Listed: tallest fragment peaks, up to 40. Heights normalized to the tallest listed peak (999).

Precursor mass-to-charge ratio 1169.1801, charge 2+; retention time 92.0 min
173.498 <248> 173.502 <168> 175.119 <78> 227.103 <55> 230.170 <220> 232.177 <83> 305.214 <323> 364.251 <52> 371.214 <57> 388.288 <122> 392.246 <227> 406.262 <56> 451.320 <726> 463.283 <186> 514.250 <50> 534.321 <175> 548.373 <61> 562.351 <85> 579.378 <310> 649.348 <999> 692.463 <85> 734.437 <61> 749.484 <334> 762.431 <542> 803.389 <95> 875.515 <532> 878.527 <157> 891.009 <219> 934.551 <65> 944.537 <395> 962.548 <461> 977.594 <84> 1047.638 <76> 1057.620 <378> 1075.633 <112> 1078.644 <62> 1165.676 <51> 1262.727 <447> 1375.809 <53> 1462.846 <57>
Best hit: [TMTpro]-SAADLLSLPSTVEGLQK[TMTpro], firm
PTMs: a TMTpro tag on the N-terminus and a TMTpro tag on K17 | Elemental formula: C91[13C]14H179N21[15N]4O33 | Monoisotopic mass: 2336.3448 Da | Error: +0.4 ppm | Intensity explained: 83% | From protein: EF-hand calcium binding domain 14 (Efcab14, A0A8I5ZLM3) | Position in protein: 176-192 | Protein's organism: Rattus norvegicus
Annotation: 305.214: cleaved tag; 364.251: a1; 392.246: b1; 451.320: y1; 463.283: b2; 514.250: int. PSTVE; 534.321: b3; 562.351: y2-NH3; 579.378: y2; 649.348: b4; 692.463: y3; 734.437: a5; 749.484: y4; 762.431: b5; 875.515: b6; 878.527: y5; 934.551: a7; 944.537: b7-H2O; 962.548: b7; 977.594: y6; 1047.638: a8; 1057.620: b8-H2O; 1075.633: b8; 1078.644: y7; 1165.676: y8; 1262.727: y9; 1375.809: y10; 1462.846: y11

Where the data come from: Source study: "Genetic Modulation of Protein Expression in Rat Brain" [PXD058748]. Sampled organism(s): Rattus norvegicus. The sample: material: whole brain. The digesting enzyme was trypsin. Fragmentation by HCD; spectra measured on Orbitrap Fusion.